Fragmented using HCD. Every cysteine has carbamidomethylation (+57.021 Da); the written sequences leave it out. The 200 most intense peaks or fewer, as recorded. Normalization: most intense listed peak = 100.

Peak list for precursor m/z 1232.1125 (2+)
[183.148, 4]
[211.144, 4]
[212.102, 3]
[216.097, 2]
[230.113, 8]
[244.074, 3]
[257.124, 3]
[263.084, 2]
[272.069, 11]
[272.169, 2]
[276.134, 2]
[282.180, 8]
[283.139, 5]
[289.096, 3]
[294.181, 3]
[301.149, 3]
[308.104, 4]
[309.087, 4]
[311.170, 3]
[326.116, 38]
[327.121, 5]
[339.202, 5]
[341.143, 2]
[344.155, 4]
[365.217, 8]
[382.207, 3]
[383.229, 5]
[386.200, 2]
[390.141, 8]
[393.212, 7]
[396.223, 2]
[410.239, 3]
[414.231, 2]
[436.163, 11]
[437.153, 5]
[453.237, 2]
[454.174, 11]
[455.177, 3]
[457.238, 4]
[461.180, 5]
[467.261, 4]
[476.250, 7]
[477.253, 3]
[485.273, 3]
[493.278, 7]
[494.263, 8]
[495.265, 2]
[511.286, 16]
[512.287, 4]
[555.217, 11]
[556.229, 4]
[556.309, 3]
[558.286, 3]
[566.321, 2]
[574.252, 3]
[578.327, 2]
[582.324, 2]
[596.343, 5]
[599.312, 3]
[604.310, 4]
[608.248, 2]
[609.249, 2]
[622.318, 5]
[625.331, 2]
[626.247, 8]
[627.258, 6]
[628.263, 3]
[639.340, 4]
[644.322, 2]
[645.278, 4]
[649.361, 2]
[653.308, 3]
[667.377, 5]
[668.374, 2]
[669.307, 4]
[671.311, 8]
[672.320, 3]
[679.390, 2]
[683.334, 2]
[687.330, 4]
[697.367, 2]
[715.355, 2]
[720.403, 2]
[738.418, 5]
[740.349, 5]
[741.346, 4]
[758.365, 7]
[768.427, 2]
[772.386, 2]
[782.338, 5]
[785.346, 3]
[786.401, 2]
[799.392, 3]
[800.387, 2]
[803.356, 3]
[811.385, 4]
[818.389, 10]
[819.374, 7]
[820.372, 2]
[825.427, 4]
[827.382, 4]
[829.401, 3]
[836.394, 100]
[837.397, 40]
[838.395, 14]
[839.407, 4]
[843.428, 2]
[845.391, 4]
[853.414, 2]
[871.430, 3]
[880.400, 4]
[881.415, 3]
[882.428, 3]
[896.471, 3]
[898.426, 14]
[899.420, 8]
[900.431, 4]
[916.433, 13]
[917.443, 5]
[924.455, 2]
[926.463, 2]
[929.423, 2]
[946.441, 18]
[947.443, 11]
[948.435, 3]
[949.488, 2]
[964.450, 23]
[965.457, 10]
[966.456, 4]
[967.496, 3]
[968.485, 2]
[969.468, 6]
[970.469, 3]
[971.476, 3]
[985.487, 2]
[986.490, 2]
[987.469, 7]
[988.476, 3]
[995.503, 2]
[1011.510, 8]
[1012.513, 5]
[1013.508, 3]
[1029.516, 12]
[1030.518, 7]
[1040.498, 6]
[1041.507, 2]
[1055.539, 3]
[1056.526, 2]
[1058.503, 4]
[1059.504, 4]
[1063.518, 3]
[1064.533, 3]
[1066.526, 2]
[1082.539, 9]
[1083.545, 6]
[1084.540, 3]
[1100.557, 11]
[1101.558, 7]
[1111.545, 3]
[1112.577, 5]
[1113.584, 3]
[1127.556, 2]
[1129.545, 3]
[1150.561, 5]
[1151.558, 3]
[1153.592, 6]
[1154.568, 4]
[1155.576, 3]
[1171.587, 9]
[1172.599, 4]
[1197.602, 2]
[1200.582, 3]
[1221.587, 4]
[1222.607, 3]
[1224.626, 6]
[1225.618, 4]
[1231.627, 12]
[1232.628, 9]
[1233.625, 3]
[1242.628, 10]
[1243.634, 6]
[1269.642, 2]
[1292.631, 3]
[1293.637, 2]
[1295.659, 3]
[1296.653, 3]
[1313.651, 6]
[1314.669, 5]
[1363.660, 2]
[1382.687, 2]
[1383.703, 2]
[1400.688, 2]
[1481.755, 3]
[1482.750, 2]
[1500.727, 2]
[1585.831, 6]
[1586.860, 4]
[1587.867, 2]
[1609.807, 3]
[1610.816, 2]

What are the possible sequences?
LSQQTEASALAAAASVQPLATQCF
Probability correct: 99%
Other candidates: none close

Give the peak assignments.
y2+ 326.116 | y3+ 454.174 | y4+ 555.217 | y7+ 836.394 | y8+ 964.450 | y9+ 1063.518 | y10+ 1150.561 | y11+ 1221.587 | y12+ 1292.631 | y13+ 1363.660 | b4+ 457.238 | b5+ 558.286 | b6+ 687.330 | b7+ 758.365 | b8+ 845.391 | b9+ 916.433 | b10+ 1029.516 | b11+ 1100.557 | b12+ 1171.587 | b13+ 1242.628 | b14+ 1313.651 | b15+ 1400.688 | y2-H2O+ 308.104 | y3-H2O+ 436.163 | y5-H2O+ 608.248 | y7-H2O+ 818.389 | y7-NH3+ 819.374 | y8-H2O+ 946.441 | b3-H2O+ 311.170 | b7-H2O+ 740.349 | b8-H2O+ 827.382 | b9-H2O+ 898.426 | b10-H2O+ 1011.510 | b11-H2O+ 1082.539 | b12-H2O+ 1153.592 | b12-NH3+ 1154.568 | b13-H2O+ 1224.626 | b14-H2O+ 1295.659 | b15-H2O+ 1382.687 | b16-H2O+ 1481.755 | b17-H2O+ 1609.807 | internal-PL-CO 183.148 | internal-PL 211.144 | internal-QT-H2O 212.102 | internal-SQ 216.097 | internal-QT 230.113 | internal-QQ 257.124 | internal-PLA 282.180 | internal-ATQ-H2O 283.139 | internal-QC 289.096 | internal-ATQ 301.149 | internal-QPL 339.202 | internal-SQQ 344.155 | internal-PLAT 383.229 | internal-ASVQ 386.200 | internal-TQC 390.141 | internal-QPLA 410.239 | internal-LATQ 414.231 | internal-ATQC 461.180 | internal-PLATQ 511.286 | internal-PLATQC 671.311 | y2+ isotope 327.121 | y3+ isotope 455.177 | internal-PLATQ isotope 512.287 | internal-PLATQC isotope 672.320 | b7-H2O+ isotope 741.346 | y7-NH3+ isotope 820.372 | y7+ isotope 837.397 | y7+ 2nd isotope 838.395 | b9+ isotope 917.443 | y8-H2O+ isotope 947.443 | y8+ isotope 965.457 | y8+ 2nd isotope 966.456 | b10-H2O+ isotope 1012.513 | b10-H2O+ 2nd isotope 1013.508 | b10+ isotope 1030.518 | b11-H2O+ isotope 1083.545 | b11-H2O+ 2nd isotope 1084.540 | b11+ isotope 1101.558 | y10+ isotope 1151.558 | b12-NH3+ isotope 1155.576 | b12+ isotope 1172.599 | b13-H2O+ isotope 1225.618 | b13+ isotope 1243.634 | y12+ isotope 1293.637 | b14-H2O+ isotope 1296.653 | b16-H2O+ isotope 1482.750 | b17-H2O+ isotope 1610.816

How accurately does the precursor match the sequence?
The theoretical m/z is 1232.1128, which gives an error of -0.3 ppm.

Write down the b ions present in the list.
b4, b5, b6, b7, b8, b9, b10, b11, b12, b13, b14 and b15.

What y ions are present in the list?
y2, y3, y4, y7, y8, y9, y10, y11, y12 and y13.